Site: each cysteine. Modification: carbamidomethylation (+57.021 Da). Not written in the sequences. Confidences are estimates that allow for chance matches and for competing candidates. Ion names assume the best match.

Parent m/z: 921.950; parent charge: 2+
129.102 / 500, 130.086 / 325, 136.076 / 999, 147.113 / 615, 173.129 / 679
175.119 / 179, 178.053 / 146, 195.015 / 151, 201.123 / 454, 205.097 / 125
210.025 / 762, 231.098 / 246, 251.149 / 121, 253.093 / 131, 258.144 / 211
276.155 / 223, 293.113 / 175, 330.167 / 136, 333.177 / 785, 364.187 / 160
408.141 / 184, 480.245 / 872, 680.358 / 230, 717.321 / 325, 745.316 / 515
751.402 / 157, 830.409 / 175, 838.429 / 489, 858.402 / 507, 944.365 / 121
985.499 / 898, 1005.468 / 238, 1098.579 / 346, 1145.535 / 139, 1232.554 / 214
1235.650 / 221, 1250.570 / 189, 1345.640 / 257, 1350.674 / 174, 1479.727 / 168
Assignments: {"y1-H2O": 129.102, "y1-NH3": 130.086, "imm(Y)": 136.076, "y1": 147.113, "a2": 173.129, "b2": 201.123, "int. FG": 205.097, "int. HL": 251.149, "int. DH": 253.093, "y2-H2O": 258.144, "y2": 276.155, "int. YE": 293.113, "y3": 333.177, "b3": 364.187, "int. YED": 408.141, "y4": 480.245, "y6": 680.358, "a6": 717.321, "b6": 745.316, "y7": 751.402, "a7": 830.409, "y8": 838.429, "b7": 858.402, "y9": 985.499, "b8": 1005.468, "y10": 1098.579, "b10-H2O": 1145.535, "b11-H2O": 1232.554, "y11": 1235.650, "b11": 1250.570, "b12-H2O": 1345.640, "y12": 1350.674}
What it could be:
1. SLYEDHLFSASIFGEK - high
Chemical formula: C85H123N19O27
Calculated monoisotopic mass: 1841.8836 Da
Matched intensity: 86%
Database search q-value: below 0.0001
Organism: Leishmania tarentolae
Order not shown by the fragments: S1-L2

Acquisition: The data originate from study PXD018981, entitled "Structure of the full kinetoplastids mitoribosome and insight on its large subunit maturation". Organisms in this study: Leishmania tarentolae and Trypanosoma cruzi cruzi. Cleavage enzyme: trypsin. Tandem mass spectra were obtained on Q Exactive by means of HCD fragmentation.